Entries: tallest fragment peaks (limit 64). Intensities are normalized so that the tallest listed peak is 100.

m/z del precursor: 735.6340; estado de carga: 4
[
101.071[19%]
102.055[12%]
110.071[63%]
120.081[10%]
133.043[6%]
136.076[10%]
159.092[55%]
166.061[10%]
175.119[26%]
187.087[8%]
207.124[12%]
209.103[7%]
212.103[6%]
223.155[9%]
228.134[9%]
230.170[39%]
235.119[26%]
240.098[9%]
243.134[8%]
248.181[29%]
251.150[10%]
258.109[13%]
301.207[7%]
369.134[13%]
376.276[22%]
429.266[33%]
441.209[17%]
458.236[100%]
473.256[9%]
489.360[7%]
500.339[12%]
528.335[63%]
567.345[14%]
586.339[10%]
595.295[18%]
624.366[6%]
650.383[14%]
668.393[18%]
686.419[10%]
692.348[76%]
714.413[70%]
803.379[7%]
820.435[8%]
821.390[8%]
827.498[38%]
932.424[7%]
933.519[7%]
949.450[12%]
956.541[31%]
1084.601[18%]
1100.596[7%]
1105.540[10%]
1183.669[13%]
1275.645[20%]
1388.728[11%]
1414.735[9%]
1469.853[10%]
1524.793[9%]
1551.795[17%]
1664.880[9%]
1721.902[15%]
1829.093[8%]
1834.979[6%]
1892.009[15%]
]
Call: [TMT6plex]-AQVWLEQVC[Carbamidomethyl]AHLGLGVQEPHPGER [0.99]
Molecular formula: C127[13C]4H204N37[15N]O37S
Monoisotopic mass: 2938.5075 Da
Error: -0.2 ppm
Matched intensity: 82%
Cleavages seen: 20 of 23
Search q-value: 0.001
Protein match: Nicotinate phosphoribosyltransferase (NAPRT, Q6XQN6)
Residues: 246-269
Organism: Homo sapiens
Precursor neutral mass: 2938.507 Da
Order taken from the database: C9-A10, P21-E23
Annotated peaks:
mz,ion
101.07,Q immonium
102.06,E immonium
110.07,H immonium
133.04,C(cam) immonium
159.09,W immonium
175.12,y1+
207.12,int. PH-CO
209.10,int. AH
223.16,int. HL-CO
228.13,int. QV
230.17,cleaved tag
235.12,int. PH
240.10,int. EQ-H2O
243.13,int. LE
251.15,int. HL
258.11,int. EQ
301.21,b1+
369.13,int. C[Carbamidomethyl]AH
429.27,b2+
441.21,y4-NH3+
458.24,y4+
500.34,a3+
528.34,b3+
595.30,y5+
686.42,a4+
692.35,y6+
714.41,b4+
803.38,y7-H2O+
821.39,y7+
827.50,b5+
932.42,y8-NH3+
949.45,y8+
956.54,b6+
1084.60,b7+
1105.54,y10+
1183.67,b8+
1275.65,y12+
1388.73,y13+
1414.74,b10+
1551.80,b11+
1664.88,b12+
1721.90,b13+
1834.98,b14+
1892.01,b15+

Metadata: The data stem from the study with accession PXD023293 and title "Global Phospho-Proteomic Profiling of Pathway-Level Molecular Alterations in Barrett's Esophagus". The biological source of the sample is Homo sapiens. Experimental condition: material: esophageal biopsy; multiplexed: Barrett's esophagus, paired adjacent normal and non-Barrett's control biopsies. Digest: trypsin. Instrument | Q Exactive HF-X. The software merged each recognised isotope cluster into one peak at charge 1.